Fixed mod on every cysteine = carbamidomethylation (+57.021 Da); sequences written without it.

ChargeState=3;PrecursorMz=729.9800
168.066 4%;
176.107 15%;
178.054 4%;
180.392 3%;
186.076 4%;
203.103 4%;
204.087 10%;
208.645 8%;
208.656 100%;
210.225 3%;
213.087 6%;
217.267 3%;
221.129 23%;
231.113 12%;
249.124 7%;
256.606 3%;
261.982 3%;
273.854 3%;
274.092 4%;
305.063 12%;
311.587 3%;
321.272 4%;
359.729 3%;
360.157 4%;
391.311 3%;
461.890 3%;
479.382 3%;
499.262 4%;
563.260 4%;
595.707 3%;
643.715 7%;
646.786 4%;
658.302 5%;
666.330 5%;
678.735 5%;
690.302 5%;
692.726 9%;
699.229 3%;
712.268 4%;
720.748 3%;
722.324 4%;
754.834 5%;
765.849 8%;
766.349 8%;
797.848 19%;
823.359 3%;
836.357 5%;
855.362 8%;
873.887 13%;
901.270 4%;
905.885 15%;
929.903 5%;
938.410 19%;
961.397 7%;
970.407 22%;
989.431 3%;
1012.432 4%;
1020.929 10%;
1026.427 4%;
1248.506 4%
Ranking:
1. FTETDSQSNRGEASDM(+15.99)SGPR	probable
Mass error: +2.2 ppm
Bond coverage: 9 of 19
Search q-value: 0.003
From protein: Sodium/potassium/calcium exchanger 2 (Slc24a2, Q8BUN9)
Protein positions: 59-78
Organism: Mus musculus
Observed mass: 2186.918 Da
Order not shown by the fragments: S6-Q7, N9-E12, A13-D15, M16-R20
Peak assignments: 221.129 a2 | 231.113 b2-H2O | 249.124 b2 | 360.157 b3-H2O | 499.262 y5-CH4SO | 563.260 y5 | 646.786 y12^2+ | 658.302 y13-CH4SO^2+ | 690.302 y13^2+ | 765.849 y15-CH4SO^2+ | 766.349 y15-CH4SO^2+ iso1 | 797.848 y15^2+ | 823.359 y16-CH4SO^2+ | 836.357 y8 | 855.362 y16^2+ | 873.887 y17-CH4SO^2+ | 905.885 y17^2+ | 938.410 y18-CH4SO^2+ | 961.397 y18-H2O^2+ | 970.407 y18^2+ | 1020.929 y19^2+

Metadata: The sample was sourced from Mus musculus. Proteolysis: trypsin. Instrument and fragmentation method: Q Exactive HF, HCD.